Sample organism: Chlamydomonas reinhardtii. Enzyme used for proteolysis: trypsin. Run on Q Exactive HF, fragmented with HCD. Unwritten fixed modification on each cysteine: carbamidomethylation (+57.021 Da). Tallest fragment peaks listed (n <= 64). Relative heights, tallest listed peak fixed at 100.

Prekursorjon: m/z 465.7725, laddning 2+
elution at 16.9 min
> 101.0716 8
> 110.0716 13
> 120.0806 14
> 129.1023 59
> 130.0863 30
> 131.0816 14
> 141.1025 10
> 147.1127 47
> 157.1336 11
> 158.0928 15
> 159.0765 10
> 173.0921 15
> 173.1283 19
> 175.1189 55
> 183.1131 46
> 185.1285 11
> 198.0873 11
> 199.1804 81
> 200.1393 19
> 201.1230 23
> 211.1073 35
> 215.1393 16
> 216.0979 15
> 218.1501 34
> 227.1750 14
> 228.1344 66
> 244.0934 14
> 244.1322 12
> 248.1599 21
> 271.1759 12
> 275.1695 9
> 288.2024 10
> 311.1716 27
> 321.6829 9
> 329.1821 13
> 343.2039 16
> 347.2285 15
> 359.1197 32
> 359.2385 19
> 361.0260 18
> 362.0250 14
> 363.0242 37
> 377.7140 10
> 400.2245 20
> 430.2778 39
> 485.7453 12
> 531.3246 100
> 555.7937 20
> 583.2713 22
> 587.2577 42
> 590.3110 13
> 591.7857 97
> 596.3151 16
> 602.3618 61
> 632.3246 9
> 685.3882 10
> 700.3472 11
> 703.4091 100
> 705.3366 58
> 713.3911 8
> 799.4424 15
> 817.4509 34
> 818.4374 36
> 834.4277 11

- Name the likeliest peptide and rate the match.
  LNTATAALR
P(correct): 99%

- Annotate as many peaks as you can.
  y1-NH3 at 158.0928; y1 at 175.1189; a2 at 200.1393; b2-NH3 at 211.1073; b2 at 228.1344; y2-NH3 at 271.1759; y2 at 288.2024; b3-H2O at 311.1716; b3 at 329.1821; y7-H2O++ at 343.2039; y3 at 359.2385; y4 at 430.2778; y5 at 531.3246; y6 at 602.3618; y7 at 703.4091; y8-H2O at 799.4424; y8 at 817.4509

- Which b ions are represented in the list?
  b2 and b3.

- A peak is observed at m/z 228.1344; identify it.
  It is b2 at m/z 228.1344: the first 2 residues (LN), charge 1+.